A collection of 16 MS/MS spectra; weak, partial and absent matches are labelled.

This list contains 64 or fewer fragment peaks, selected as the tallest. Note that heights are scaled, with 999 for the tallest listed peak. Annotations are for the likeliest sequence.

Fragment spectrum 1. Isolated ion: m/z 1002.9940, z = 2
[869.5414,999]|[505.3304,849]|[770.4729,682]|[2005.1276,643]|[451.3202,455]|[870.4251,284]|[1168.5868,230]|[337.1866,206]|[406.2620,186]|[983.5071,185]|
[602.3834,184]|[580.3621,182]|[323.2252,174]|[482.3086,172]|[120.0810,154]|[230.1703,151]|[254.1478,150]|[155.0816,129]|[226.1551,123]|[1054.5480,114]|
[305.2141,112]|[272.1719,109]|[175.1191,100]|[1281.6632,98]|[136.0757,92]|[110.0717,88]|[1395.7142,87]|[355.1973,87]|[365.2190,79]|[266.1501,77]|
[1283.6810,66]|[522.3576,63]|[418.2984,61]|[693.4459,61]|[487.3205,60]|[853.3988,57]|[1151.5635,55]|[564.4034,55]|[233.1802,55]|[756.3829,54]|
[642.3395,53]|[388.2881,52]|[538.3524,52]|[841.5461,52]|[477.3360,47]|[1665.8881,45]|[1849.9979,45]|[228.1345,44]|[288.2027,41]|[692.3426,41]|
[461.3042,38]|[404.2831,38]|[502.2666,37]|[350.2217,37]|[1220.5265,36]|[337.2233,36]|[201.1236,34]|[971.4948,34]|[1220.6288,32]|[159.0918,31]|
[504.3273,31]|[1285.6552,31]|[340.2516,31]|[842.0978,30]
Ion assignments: no ion series assigned
Hits: unknown

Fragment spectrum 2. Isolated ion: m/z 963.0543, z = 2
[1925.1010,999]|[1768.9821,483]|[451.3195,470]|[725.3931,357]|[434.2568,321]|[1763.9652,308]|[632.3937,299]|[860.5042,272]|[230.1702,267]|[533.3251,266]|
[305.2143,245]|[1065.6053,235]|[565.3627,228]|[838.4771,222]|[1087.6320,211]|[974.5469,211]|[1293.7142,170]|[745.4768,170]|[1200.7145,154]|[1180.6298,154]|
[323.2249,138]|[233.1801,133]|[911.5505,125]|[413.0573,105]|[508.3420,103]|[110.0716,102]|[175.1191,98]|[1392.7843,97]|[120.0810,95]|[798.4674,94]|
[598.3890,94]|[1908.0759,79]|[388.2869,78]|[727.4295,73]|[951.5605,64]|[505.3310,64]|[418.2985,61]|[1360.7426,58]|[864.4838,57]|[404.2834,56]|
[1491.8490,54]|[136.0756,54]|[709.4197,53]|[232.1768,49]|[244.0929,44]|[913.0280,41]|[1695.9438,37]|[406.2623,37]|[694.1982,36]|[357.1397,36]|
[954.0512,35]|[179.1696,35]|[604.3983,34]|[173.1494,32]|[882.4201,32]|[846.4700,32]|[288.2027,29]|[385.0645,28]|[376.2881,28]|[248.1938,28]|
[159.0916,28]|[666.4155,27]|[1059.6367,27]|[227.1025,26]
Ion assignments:
- 159.0916: imm W
- 305.2143: intact tag
- 451.3195: y1
- 725.3931: y3
- 838.4771: y4
- 860.5042: b4
- 951.5605: y5
- 954.0512: precursor-H2O++
- 974.5469: b5
- 1065.6053: y6
- 1087.6320: b6
- 1200.7145: b7
- 1925.1010: precursor
Hits:
1. [TMTpro]-QQIWNLLNC[Carbamidomethyl]K[TMTpro] (confidence 0.25)
2. [TMTpro]-QQIWNLLC[Carbamidomethyl]NK[TMTpro] (confidence 0.10)
The order of two neighbouring residues is in doubt.

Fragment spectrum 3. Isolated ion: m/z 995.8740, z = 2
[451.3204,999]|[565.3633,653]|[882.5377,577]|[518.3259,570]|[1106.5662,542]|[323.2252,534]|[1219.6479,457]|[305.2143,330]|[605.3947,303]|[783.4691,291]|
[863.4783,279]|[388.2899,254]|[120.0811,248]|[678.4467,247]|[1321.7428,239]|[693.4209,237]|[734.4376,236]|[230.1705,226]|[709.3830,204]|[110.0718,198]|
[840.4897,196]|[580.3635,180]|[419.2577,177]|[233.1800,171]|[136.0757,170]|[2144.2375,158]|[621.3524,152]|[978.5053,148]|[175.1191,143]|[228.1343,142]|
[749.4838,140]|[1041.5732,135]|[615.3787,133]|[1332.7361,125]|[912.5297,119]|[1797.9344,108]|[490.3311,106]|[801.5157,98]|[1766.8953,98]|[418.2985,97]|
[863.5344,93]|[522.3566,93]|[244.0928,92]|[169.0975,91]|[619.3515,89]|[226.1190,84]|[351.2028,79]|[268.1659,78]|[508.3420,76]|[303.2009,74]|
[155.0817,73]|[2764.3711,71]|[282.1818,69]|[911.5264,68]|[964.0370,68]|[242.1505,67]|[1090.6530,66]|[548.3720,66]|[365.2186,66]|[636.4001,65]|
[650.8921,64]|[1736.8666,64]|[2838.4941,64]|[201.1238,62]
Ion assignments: no ion series assigned
Hits: no confident match

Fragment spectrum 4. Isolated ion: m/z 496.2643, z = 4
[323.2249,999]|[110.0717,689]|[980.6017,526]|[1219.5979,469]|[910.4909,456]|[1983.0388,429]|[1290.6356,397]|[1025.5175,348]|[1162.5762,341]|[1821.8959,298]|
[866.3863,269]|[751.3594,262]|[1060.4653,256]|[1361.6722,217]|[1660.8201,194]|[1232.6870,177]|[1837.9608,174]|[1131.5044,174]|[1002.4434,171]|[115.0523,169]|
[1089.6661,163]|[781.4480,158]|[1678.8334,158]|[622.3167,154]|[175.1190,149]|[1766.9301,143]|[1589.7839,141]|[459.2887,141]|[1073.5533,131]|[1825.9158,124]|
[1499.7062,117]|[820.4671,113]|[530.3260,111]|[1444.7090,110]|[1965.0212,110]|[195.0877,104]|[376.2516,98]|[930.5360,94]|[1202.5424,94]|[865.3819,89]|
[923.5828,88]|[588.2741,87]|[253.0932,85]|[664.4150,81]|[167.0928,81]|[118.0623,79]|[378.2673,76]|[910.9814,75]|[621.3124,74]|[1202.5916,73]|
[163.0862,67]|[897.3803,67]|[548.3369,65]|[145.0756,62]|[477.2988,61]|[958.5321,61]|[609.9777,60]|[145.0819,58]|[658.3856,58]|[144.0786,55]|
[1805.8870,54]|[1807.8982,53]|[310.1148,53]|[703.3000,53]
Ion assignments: no ion series assigned
Hits: no reliable match

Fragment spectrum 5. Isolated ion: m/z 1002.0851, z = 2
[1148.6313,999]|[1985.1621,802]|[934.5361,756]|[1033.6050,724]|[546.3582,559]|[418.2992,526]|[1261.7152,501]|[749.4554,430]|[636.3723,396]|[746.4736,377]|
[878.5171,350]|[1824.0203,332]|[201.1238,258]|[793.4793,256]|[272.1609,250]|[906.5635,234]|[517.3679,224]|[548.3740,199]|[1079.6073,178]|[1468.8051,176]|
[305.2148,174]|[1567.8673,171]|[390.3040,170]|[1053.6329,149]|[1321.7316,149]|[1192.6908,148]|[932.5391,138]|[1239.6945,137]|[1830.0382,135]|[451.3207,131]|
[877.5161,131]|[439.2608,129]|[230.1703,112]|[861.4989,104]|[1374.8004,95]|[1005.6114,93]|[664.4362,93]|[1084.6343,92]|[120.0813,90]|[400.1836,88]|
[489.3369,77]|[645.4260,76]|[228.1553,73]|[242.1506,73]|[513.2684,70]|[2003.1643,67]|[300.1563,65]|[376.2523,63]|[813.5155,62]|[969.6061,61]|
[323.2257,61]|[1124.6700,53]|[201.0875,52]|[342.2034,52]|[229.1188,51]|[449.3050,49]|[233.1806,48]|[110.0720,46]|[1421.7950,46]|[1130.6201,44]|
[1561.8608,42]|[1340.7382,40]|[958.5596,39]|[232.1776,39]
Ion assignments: no ion series assigned
Hits: not identified

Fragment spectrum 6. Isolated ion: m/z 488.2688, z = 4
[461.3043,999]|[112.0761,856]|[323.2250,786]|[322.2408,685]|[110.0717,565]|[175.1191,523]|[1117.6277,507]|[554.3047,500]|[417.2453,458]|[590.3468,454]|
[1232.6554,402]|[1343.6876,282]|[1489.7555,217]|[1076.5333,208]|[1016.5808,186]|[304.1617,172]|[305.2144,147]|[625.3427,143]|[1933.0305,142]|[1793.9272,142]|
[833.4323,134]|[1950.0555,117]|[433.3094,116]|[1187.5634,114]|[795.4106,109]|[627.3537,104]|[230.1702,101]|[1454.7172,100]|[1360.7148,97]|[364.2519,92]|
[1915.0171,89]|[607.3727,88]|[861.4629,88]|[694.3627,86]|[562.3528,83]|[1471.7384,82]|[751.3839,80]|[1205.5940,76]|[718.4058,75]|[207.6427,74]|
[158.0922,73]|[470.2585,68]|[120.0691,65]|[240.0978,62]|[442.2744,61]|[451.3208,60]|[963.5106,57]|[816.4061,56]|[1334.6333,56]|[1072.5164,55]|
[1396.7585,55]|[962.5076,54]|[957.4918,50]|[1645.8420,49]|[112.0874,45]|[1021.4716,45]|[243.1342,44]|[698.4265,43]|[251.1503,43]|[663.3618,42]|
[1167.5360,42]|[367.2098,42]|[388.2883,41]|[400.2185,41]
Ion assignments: no ion series assigned
Hits: no peptide assigned

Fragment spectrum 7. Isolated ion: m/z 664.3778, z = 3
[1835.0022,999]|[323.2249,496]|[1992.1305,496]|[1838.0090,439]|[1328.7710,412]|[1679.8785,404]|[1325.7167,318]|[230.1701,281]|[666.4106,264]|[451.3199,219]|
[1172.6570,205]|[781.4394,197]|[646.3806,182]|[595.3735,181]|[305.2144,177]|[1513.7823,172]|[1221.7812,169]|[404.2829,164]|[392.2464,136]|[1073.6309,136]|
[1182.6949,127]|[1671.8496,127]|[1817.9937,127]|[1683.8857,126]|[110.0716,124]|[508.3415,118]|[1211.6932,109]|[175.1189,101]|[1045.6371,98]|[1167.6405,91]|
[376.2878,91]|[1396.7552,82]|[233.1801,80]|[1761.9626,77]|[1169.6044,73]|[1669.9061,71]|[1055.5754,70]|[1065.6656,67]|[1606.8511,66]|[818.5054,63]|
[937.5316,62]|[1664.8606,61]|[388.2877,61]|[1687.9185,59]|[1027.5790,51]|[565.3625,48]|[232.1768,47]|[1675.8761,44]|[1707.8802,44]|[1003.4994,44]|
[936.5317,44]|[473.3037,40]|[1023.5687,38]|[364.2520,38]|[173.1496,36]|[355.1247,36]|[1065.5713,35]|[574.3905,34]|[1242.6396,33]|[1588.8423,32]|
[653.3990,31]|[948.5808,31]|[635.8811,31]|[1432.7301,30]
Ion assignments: no ion series assigned
Hits: unknown

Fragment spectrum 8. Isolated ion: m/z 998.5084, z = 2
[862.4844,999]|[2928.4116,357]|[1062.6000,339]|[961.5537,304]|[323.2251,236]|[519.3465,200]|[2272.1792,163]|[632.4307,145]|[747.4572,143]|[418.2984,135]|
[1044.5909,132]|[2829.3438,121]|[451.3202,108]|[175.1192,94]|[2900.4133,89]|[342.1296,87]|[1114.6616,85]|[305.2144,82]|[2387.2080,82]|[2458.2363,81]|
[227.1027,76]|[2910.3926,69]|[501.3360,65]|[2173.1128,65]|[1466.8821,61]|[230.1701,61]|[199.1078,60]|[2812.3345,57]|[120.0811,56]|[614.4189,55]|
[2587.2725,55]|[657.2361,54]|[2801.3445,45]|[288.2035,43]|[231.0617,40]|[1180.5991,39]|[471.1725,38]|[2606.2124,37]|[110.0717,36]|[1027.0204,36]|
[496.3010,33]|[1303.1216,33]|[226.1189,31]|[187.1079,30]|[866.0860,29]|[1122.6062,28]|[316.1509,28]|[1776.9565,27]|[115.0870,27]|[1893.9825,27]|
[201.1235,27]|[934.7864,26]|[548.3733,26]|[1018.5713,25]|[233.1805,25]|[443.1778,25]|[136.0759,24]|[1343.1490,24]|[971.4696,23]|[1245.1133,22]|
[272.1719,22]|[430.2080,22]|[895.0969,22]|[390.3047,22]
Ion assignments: no ion series assigned
Hits: no peptide assigned

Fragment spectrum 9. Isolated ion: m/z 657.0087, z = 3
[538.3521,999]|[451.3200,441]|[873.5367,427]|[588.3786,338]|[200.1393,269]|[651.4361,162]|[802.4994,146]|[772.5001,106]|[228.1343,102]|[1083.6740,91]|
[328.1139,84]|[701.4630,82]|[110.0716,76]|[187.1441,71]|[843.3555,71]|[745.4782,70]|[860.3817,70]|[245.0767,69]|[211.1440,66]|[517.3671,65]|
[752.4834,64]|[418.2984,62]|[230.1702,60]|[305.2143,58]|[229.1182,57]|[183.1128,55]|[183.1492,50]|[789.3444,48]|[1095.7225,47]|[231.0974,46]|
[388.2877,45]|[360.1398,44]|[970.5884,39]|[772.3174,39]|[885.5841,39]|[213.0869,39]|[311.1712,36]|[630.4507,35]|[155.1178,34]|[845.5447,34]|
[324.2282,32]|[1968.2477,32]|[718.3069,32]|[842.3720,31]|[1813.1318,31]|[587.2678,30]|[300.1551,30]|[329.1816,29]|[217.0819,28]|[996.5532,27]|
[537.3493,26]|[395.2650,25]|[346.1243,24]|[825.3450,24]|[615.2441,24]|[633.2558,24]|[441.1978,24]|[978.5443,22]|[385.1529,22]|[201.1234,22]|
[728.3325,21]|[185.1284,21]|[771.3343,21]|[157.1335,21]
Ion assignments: no ion series assigned
Hits: no peptide assigned

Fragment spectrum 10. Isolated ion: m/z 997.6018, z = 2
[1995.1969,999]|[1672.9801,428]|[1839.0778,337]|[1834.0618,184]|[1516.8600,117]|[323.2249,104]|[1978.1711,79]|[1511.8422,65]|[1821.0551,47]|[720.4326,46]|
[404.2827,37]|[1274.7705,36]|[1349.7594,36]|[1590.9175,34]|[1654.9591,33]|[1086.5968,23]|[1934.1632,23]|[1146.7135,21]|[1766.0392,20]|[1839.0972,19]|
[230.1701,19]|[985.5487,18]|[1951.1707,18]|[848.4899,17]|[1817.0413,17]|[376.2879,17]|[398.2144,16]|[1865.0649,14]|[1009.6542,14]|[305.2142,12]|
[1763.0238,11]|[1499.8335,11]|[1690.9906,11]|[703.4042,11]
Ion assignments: no ion series assigned
Hits: unknown

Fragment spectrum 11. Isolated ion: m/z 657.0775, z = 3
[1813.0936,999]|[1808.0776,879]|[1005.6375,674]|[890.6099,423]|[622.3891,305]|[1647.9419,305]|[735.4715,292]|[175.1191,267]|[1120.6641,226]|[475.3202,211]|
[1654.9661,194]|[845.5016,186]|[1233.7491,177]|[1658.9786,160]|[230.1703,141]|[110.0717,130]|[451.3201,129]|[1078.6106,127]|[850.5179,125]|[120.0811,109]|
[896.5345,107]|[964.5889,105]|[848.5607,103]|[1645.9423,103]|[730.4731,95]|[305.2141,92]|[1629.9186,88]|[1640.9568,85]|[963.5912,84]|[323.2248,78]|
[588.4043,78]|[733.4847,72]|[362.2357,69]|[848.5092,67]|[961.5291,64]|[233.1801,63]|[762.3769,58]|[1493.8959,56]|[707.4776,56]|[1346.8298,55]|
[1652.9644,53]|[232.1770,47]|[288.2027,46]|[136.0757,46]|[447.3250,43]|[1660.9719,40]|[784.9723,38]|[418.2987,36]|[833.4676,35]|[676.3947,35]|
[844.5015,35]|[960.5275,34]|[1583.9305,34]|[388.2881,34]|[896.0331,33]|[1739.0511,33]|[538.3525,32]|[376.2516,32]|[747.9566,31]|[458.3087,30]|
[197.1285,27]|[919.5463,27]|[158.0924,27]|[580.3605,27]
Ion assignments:
- 120.0811: imm F
- 158.0924: y1-NH3
- 175.1191: y1
- 288.2027: y2
- 305.2141: intact tag
- 362.2357: b1
- 447.3250: a2
- 458.3087: y4
- 475.3202: b2
- 622.3891: b3
- 707.4776: a4
- 735.4715: b4
- 848.5607: b5
- 890.6099: y5
- 963.5912: b6
- 964.5889: b6 13C
- 1005.6375: y6
- 1078.6106: b7
- 1120.6641: y7
- 1233.7491: y8
- 1346.8298: y9
- 1493.8959: y10
Hits:
1. [TMTpro]-GLFIIDDK[TMTpro]GILR at M+1 (confidence 0.90)
Elemental formula: C79[13C]14H156N18[15N]4O23

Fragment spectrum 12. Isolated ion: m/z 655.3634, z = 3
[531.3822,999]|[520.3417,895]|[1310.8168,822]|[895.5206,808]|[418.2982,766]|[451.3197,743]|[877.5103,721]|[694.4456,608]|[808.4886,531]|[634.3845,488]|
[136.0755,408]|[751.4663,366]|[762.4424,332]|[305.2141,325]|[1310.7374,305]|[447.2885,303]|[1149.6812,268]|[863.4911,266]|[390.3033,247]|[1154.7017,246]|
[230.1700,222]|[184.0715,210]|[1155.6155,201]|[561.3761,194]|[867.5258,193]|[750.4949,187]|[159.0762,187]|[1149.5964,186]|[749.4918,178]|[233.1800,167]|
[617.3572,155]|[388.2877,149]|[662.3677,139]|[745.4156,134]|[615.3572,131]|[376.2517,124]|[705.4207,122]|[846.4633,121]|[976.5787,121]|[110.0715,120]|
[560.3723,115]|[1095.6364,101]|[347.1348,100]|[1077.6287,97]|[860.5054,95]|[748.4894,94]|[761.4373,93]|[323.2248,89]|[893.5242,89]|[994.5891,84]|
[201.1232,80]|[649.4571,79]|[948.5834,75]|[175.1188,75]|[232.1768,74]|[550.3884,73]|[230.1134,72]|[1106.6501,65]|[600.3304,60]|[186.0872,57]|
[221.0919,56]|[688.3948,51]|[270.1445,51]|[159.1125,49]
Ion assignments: no ion series assigned
Hits: no peptide assigned

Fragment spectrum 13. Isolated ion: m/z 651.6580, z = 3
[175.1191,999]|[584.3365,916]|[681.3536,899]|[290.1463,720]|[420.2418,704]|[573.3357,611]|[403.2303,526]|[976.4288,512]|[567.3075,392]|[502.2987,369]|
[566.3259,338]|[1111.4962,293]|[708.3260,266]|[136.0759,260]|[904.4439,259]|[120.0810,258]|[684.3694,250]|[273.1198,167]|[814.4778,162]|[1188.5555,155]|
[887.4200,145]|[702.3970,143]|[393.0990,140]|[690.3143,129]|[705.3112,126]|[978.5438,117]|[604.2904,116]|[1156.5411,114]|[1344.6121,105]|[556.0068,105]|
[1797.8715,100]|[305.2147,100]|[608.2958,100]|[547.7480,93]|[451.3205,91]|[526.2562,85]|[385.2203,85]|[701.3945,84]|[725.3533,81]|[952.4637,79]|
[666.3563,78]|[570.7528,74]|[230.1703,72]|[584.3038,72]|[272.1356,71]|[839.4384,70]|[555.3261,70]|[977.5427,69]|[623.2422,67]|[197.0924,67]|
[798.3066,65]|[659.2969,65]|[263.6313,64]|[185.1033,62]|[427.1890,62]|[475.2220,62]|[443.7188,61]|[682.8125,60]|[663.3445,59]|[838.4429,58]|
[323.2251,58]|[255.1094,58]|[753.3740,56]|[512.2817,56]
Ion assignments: no ion series assigned
Hits: no peptide assigned

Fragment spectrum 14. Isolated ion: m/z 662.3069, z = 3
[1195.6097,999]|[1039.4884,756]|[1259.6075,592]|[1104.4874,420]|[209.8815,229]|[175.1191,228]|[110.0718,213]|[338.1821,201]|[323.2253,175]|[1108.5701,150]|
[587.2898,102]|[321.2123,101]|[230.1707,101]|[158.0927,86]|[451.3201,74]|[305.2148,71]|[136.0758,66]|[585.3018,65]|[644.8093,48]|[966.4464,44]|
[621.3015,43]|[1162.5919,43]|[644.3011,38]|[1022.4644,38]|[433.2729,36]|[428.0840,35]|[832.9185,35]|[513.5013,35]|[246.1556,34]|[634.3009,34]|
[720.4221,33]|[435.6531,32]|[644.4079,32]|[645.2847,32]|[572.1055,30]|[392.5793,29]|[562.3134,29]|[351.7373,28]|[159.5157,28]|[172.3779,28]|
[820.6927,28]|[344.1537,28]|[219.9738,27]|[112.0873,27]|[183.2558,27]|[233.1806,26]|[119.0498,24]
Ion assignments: no ion series assigned
Hits: no confident match

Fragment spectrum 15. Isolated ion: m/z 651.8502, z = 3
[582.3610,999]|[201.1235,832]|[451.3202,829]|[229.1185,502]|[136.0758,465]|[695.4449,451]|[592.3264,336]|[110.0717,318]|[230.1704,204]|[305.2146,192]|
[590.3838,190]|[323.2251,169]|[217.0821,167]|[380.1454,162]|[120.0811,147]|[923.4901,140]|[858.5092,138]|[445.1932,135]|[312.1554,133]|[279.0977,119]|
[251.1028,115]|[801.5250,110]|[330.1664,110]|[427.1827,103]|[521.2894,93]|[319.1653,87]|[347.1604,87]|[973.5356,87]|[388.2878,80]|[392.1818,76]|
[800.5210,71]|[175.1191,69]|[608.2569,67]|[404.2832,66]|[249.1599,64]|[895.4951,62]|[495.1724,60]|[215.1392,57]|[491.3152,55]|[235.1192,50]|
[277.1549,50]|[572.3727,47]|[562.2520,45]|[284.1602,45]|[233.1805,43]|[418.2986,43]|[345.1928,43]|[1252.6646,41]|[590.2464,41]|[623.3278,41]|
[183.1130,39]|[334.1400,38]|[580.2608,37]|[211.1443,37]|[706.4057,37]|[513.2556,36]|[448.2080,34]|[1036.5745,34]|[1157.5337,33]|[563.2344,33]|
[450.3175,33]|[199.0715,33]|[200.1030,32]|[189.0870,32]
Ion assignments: no ion series assigned
Hits: no confident match

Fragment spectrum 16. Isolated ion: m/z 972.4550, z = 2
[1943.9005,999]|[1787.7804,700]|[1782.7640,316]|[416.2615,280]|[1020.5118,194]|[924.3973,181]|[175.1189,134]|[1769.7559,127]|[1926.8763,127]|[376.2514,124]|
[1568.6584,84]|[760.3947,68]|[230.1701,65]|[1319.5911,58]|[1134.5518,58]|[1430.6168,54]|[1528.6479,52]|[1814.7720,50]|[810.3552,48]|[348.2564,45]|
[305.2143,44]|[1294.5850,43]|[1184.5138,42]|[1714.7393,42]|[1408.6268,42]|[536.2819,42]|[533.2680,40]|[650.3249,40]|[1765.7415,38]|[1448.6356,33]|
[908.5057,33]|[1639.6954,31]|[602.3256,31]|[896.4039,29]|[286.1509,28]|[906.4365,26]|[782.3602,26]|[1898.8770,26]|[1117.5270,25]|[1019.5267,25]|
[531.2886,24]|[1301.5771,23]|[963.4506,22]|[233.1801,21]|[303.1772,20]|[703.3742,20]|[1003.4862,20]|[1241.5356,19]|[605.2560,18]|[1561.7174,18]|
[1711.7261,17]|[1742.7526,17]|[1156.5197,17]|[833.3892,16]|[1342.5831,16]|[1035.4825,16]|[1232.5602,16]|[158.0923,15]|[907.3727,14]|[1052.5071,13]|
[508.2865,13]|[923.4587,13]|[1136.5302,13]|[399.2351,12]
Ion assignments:
- 158.0923: y1-NH3
- 175.1189: y1
- 286.1509: y2-NH3
- 303.1772: y2
- 305.2143: intact tag
- 348.2564: a1
- 376.2514: b1
- 399.2351: y3-NH3
- 416.2615: y3
- 508.2865: a2
- 536.2819: b2
- 650.3249: b3
- 782.3602: a4
- 810.3552: b4
- 896.4039: a5
- 907.3727: b5-NH3
- 924.3973: b5
- 963.4506: precursor-NH3++
- 1019.5267: y9
- 1156.5197: a7
- 1184.5138: b7
- 1241.5356: b8
- 1342.5831: b9
Hits:
1. [TMTpro]-AC[Carbamidomethyl]NC[Carbamidomethyl]NPYGTANLQR at M+1 (confidence 0.90)
Elemental formula: C73[13C]7H128N24[15N]2O26S2

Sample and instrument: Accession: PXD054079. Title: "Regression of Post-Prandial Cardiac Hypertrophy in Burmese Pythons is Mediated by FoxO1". The sample was taken from Python bivittatus. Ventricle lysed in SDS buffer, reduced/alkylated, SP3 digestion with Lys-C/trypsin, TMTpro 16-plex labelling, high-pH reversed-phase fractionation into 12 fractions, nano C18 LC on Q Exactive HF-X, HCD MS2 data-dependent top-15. Proteolysis was carried out with trypsin. Instrument used: Q Exactive HF-X. Note that fragments of known charge are reported as if singly charged.